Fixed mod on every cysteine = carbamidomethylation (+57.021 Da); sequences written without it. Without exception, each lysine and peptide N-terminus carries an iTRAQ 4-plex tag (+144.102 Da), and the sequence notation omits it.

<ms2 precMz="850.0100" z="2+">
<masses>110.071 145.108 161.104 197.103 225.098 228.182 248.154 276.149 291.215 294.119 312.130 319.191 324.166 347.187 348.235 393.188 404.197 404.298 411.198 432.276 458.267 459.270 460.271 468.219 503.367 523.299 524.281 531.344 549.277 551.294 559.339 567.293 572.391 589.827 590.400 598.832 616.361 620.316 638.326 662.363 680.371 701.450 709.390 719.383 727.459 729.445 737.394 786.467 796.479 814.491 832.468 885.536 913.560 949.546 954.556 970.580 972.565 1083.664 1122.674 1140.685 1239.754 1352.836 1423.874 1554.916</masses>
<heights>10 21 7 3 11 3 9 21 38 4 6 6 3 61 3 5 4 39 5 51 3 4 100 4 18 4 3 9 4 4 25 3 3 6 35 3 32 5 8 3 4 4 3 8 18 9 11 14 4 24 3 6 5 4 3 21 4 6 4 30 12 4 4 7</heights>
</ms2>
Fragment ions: y1+ +K = 291.215; y2+ +L = 404.298; y3+ +V = 503.367; y4+ +S = 590.400; y5+ +H = 727.459; y6+ +S = 814.491; y7+ +V = 913.560; y8+ +G = 970.580; y9+ +L = 1083.664; y10+ +G = 1140.685; y11+ +V = 1239.754; y12+ +L = 1352.836; y13+ +A = 1423.874; b1+ +M = 276.149; b2+ +A = 347.187; b3+ +L = 460.271; b4+ +V = 559.339; b5+ +G = 616.361; b6+ +L = 729.445; b7+ +G = 786.467; b8+ +V = 885.536; b9+ +S = 972.565; b11++ +HS = 598.832; y4-H2O+ = 572.391; y6-H2O+ = 796.479; y10-H2O+ = 1122.674; b9-H2O+ = 954.556; b11-H2O++ = 589.827; a1+ = 248.154; a2+ = 319.191; a3+ = 432.276; a4+ = 531.344; a6+ = 701.450; internal SH-CO = 197.103; internal SH = 225.098; internal SHS-H2O = 294.119; internal SHS = 312.130; internal VSH = 324.166; internal VSHS = 411.198; immonium H = 110.071; cleaved tag = 145.108
Peptide matches:
- MALVGLGVSHSVLK | 0.99
Formula: C71[13C]6H135N19[15N]2O19S; Theoretical neutral mass: 1698.0106 Da; Mass error: -3.0 ppm; Bonds covered: 13 of 13; Protein: Cytochrome b-c1 complex subunit 2, mitochondrial (Uqcrc2, Q9DB77); Location: 218-231; Taxon: Mus musculus; Precursor neutral mass: 1698.005 Da; Residues whose order the peaks leave open: none

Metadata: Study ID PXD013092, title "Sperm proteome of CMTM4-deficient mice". Taxon: Mus musculus. The sample: material: sperm; itraq mix: Cmtm4 knockout and wild type. Protein cleavage by trypsin. For these measurements the instrument was Q Exactive.